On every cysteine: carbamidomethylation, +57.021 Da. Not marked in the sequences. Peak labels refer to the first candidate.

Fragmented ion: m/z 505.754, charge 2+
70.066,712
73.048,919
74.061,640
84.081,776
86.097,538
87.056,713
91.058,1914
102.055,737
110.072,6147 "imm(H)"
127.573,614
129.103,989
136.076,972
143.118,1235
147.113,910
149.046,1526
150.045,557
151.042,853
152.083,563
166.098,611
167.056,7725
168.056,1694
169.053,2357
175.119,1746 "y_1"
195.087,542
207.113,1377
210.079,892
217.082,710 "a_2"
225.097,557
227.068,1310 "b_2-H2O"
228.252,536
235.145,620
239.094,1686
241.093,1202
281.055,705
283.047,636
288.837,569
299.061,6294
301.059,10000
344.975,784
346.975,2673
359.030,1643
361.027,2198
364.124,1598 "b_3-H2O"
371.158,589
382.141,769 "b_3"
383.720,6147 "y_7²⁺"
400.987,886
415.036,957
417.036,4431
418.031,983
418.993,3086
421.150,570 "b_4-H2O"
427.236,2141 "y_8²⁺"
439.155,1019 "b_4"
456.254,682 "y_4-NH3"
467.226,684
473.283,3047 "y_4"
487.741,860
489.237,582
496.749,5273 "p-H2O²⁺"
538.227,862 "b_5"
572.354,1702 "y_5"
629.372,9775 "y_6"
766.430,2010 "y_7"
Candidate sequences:
* (ac)-DSHGVAQVR - likely, 80%
Precursor neutral mass: 1009.493 Da

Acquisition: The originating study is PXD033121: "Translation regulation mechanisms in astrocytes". The sample originates from Mus musculus. The peptides result from digestion with trypsin. Acquisition details: instrument Q Exactive HF, fragmentation HCD.